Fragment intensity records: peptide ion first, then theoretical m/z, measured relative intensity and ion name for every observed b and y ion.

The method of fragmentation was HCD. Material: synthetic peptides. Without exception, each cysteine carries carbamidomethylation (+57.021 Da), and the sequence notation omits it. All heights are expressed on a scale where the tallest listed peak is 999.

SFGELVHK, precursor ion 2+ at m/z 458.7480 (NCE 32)
[682.388,999] y6;
[147.113,581] y1;
[284.172,481] y2;
[235.108,240] b2;
[496.324,127] y4;
[415.232,116] y7 2+;
[383.240,107] y3

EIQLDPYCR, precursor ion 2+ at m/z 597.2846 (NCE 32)
[595.266,999] y4;
[710.293,208] y5;
[823.377,176] y6;
[951.435,137] y7;
[298.136,89] y4 2+;
[371.193,62] b3;
[243.134,42] b2;
[175.119,37] y1;
[498.213,31] y3;
[335.150,30] y2;
[355.650,20] y5 2+;
[484.277,5] b4;
[476.221,2] y7 2+;
[599.304,2] b5

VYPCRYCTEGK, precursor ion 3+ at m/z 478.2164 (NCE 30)
[585.755,999] y9 2+;
[204.134,140] y2;
[537.229,69] y8 2+;
[667.287,59] y10 2+;
[147.113,57] y1;
[263.139,53] b2;
[757.319,20] y6;
[1073.450,19] y8;
[434.225,18] y4;
[333.177,17] y3;
[913.420,10] y7;
[594.255,10] y5;
[457.213,7] y7 2+

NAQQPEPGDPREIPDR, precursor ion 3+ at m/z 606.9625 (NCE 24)
[689.341,999] y12 2+;
[441.743,630] y7 2+;
[753.371,162] y13 2+;
[314.146,146] b3;
[576.294,124] y10 2+;
[817.400,70] y14 2+;
[186.087,49] b2;
[539.257,46] b5;
[882.479,42] y7;
[937.401,36] b9;
[175.119,27] y1;
[640.815,17] y11 2+;
[668.300,13] b6;
[387.199,5] y3;
[500.283,4] y4;
[765.371,4] b14 2+;
[822.884,4] b15 2+;
[527.767,3] y9 2+

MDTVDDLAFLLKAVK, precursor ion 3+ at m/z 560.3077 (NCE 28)
[774.438,999] y14 2+;
[716.924,896] y13 2+;
[247.075,500] b2;
[616.866,452] y11 2+;
[666.400,323] y12 2+;
[818.550,187] y7;
[671.481,106] y6;
[558.397,105] y5;
[445.313,100] y4;
[147.113,96] y1;
[889.587,89] y8;
[348.122,75] b3

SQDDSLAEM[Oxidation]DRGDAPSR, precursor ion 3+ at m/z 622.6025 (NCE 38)
[430.241,999] y4;
[216.098,388] b2;
[379.699,373] y7 2+;
[610.770,339] y11 2+;
[175.119,316] y1;
[825.855,261] y15 2+;
[768.341,186] y14 2+;
[437.212,132] y8 2+;
[710.828,129] y13 2+;
[602.289,125] y6;
[575.251,125] y10 2+;
[359.204,113] y3;
[331.125,106] b3;
[667.312,77] y12 2+;
[510.730,76] y9 2+

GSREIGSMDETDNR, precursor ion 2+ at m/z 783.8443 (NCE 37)
[289.162,999] y2;
[933.409,352] b9;
[1278.527,348] b12;
[1024.400,248] y9;
[634.279,238] y5;
[175.119,214] y1;
[301.162,121] b3;
[1137.484,99] y10;
[1062.452,96] b10;
[430.204,90] b4;
[1266.527,76] y11;
[505.237,75] y4;
[967.379,65] y8;
[543.289,56] b5;
[749.306,53] y6;
[818.383,41] b8;
[880.346,36] y7;
[145.061,34] b2;
[687.342,28] b7

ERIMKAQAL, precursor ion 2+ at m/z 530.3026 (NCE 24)
[464.755,999] b8 2+;
[465.781,485] y8 2+;
[429.237,395] b7 2+;
[658.370,219] b5;
[857.466,174] b7;
[729.408,155] b6;
[203.139,145] y2;
[399.235,115] b3;
[331.198,109] y3;
[286.151,86] b2;
[132.102,75] y1

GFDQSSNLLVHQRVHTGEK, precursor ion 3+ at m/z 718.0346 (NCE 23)
[852.961,999] y15 2+;
[974.503,860] y17 2+;
[809.445,582] y14 2+;
[916.990,359] y16 2+;
[205.097,264] b2;
[546.289,178] y9 2+;
[765.929,177] y13 2+;
[320.124,169] b3;
[652.365,122] y11 2+;
[595.823,117] y10 2+;
[448.183,92] b4;
[1003.496,69] b18 2+;
[535.215,53] b5;
[147.113,37] y1;
[910.464,33] b16 2+;
[477.759,32] y8 2+;
[434.225,31] y4;
[333.177,24] y3

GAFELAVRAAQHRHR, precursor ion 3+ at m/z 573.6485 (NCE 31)
[175.119,999] y1;
[516.290,954] y8 2+;
[772.913,370] b14 2+;
[601.342,309] y10 2+;
[657.884,285] y11 2+;
[722.406,228] y12 2+;
[704.384,212] b13 2+;
[276.134,200] b3;
[795.940,141] y13 2+;
[129.066,130] b2;
[405.177,120] b4;
[312.178,120] y2;
[303.173,76] y4 2+;
[438.239,68] y7 2+;
[518.261,34] b5;
[589.298,30] b6;
[605.338,28] y4;
[1114.600,19] b11;
[402.720,16] y6 2+;
[626.333,16] b12 2+;
[831.458,15] y14 2+;
[234.643,14] y3 2+;
[468.279,14] y3;
[844.468,13] b8;
[422.737,12] b8 2+;
[367.202,12] y5 2+